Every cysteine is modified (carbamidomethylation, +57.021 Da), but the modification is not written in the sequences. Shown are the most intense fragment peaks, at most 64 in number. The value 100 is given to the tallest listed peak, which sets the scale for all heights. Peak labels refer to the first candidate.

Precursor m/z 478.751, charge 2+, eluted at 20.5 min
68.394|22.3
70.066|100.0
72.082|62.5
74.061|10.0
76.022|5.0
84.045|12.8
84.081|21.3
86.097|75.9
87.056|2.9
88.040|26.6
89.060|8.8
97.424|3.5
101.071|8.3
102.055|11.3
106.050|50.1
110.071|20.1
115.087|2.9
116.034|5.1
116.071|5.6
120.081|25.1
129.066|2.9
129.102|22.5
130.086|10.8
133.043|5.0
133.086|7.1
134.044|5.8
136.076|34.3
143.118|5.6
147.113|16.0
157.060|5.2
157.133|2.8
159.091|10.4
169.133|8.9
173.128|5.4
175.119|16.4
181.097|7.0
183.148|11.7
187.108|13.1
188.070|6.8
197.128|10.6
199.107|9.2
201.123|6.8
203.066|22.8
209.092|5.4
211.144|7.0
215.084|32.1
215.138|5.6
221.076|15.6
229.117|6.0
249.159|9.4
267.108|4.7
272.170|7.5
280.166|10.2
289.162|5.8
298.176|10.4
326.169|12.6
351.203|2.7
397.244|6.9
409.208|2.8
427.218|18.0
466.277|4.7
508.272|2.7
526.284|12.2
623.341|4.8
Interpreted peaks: y1 at 106.050, y2 at 221.076, b2 at 197.128, b3 at 298.176, b4 at 397.244, b5 at 526.284, b6 at 623.341, y1-H2O at 88.040, y2-H2O at 203.066, b3-H2O at 280.166, b5-H2O at 508.272, a2 at 169.133, internal TV-CO at 173.128, internal PT-H2O at 181.097, internal PL-CO at 183.148, internal PT at 199.107, internal TV at 201.123, internal PL at 211.144, internal VE at 229.117, internal VEP at 326.169, internal PTVE at 427.218, imm. P at 70.066, imm. V at 72.082, imm. T at 74.061, imm. E-H2O at 84.045, imm. L/I at 86.097, imm. E at 102.055
Candidate sequences:
* VPTVEPLDS (prob. 99%)
Modifications: none
Molecular formula: C42H69N9O16
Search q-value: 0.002
Source protein: Intercellular adhesion molecule 2 (ICAM2, P13598)
Residues: 136-144
Species: Homo sapiens
Neutral mass: 955.487 Da
Cleavage: one end was not made by the enzyme
Residues whose order the peaks leave open: V1-P2

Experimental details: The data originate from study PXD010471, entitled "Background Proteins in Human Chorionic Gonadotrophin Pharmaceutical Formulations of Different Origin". Species: Homo sapiens. Digestion of the proteins employed trypsin. Acquired on Q Exactive with HCD.